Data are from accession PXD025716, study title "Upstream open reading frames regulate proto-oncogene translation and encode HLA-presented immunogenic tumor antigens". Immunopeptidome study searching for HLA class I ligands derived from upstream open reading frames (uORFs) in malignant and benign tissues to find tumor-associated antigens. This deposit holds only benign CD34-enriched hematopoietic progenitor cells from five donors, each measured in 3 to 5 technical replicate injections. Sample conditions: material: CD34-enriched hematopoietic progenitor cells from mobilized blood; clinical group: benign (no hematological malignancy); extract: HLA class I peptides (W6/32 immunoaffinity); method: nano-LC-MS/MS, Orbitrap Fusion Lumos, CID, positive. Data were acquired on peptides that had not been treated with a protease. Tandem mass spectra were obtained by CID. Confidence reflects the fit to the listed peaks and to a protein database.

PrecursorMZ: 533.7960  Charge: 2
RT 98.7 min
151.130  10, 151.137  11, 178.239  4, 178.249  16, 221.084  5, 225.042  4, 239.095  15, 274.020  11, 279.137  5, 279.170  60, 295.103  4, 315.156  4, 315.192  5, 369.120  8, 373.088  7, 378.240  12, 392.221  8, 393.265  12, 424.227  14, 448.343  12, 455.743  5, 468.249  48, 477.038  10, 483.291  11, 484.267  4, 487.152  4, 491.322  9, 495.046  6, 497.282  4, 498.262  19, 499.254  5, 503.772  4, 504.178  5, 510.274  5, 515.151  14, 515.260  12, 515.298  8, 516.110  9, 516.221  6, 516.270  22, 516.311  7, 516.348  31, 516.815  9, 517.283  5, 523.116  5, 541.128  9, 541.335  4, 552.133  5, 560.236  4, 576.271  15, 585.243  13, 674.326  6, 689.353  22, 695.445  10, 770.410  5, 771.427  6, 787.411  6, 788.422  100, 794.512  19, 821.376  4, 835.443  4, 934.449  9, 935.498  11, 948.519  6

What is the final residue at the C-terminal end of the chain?
L/I = leucine or isoleucine.

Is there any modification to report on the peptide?
The answer is yes: oxidation on M2.

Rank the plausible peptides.
#1 LM[Oxidation]TDVLVFL	very strong

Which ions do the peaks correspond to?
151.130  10 n/a, 151.137  11 n/a, 178.239  4 n/a, 178.249  16 n/a, 221.084  5 n/a, 225.042  4 n/a, 239.095  15 n/a, 274.020  11 n/a, 279.137  5 n/a, 279.170  60 y2, 295.103  4 n/a, 315.156  4 n/a, 315.192  5 n/a, 369.120  8 n/a, 373.088  7 n/a, 378.240  12 y3, 392.221  8 n/a, 393.265  12 n/a, 424.227  14 n/a, 448.343  12 n/a, 455.743  5 n/a, 468.249  48 n/a, 477.038  10 n/a, 483.291  11 n/a, 484.267  4 n/a, 487.152  4 n/a, 491.322  9 y4, 495.046  6 n/a, 497.282  4 n/a, 498.262  19 n/a, 499.254  5 n/a, 503.772  4 n/a, 504.178  5 n/a, 510.274  5 n/a, 515.151  14 n/a, 515.260  12 n/a, 515.298  8 n/a, 516.110  9 n/a, 516.221  6 n/a, 516.270  22 n/a, 516.311  7 n/a, 516.348  31 n/a, 516.815  9 n/a, 517.283  5 n/a, 523.116  5 n/a, 541.128  9 n/a, 541.335  4 n/a, 552.133  5 n/a, 560.236  4 n/a, 576.271  15 b5, 585.243  13 n/a, 674.326  6 n/a, 689.353  22 b6, 695.445  10 n/a, 770.410  5 b7-H2O, 771.427  6 n/a, 787.411  6 n/a, 788.422  100 b7, 794.512  19 n/a, 821.376  4 n/a, 835.443  4 n/a, 934.449  9 n/a, 935.498  11 b8, 948.519  6 n/a

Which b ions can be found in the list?
b5, b6, b7 and b8.

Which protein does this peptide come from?
Rho guanine nucleotide exchange factor 2 (ARHGEF2, Q92974), residues 495 to 503.

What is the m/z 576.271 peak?
m/z 576.271 is due to b5, that is, the first 5 residues (LMTDV), charge 1+.

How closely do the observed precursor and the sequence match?
Error -0.5 ppm vs. calculated m/z 533.7963.